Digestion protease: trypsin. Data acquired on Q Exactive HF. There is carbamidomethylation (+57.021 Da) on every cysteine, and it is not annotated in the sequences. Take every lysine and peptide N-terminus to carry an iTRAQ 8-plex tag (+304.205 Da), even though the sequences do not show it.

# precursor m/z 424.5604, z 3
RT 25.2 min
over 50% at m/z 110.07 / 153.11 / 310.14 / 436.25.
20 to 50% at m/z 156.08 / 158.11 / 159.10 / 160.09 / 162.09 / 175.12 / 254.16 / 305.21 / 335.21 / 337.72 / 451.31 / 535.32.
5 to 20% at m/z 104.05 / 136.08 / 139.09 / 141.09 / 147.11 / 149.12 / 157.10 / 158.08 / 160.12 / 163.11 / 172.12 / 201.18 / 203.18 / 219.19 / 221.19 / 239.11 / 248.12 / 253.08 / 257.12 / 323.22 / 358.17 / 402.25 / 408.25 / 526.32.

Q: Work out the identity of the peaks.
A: 156.08 y1 +H | 257.12 y2 +T | 358.17 y3 +T | 248.12 y4 2+ +H | 436.25 b1 +M | 535.32 b2 +V | 239.11 y2-H2O | 104.05 M immonium | 110.07 H immonium

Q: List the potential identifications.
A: MVLEHTTH
Confidence: 99%

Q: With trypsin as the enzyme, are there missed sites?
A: There are none.

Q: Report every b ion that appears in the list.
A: b1 and b2.